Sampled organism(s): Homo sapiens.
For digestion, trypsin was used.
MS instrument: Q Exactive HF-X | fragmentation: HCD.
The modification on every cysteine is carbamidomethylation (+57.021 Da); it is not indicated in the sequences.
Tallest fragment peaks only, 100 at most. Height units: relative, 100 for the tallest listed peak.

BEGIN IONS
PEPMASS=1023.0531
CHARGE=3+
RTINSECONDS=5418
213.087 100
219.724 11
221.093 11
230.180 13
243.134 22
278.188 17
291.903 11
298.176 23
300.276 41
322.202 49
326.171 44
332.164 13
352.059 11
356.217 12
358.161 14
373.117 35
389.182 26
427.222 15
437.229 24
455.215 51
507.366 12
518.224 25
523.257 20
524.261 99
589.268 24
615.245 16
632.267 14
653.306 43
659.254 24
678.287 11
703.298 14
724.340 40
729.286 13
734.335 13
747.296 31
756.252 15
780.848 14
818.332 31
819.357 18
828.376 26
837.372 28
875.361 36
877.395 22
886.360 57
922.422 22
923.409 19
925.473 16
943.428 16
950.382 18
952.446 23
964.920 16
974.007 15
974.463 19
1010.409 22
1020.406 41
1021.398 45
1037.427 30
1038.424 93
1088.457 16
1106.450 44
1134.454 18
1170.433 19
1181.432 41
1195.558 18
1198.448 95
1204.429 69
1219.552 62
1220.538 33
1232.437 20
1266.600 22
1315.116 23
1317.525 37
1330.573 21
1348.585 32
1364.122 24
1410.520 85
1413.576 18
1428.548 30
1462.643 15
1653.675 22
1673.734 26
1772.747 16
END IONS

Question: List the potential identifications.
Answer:
#1 APYQENDGYCPDLELS(+79.97)DS(+79.97)EAESDGNK(+4.03) - 98%

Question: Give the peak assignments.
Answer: 213.087 = int PD; 524.261 = y5; 1198.448 = b10; 1038.424 = b9; 1410.520 = b12; 1204.429 = y11-H3PO4; 886.360 = y16-H3PO4^2; 455.215 = int PDLE; 322.202 = y3; 1021.398 = b9-NH3; 326.171 = int PDL; 653.306 = y6; 1020.406 = b9-H2O; 1181.432 = b10-NH3; 724.340 = y7; 1317.525 = y12-H3PO4; 875.361 = b8; 373.117 = int CPD; 747.296 = int PYQEND; 818.332 = b7; 1037.427 = y10-H3PO4; 389.182 = int PYQ; 518.224 = int PYQE; 589.268 = b5; 437.229 = y4; 659.254 = y12-H3PO4^2; 243.134 = int LE; 922.422 = y9-H3PO4; 703.298 = b6; 358.161 = int DLE; 632.267 = int PYQEN; 332.164 = b3; 356.217 = int LEL; 221.093 = int GY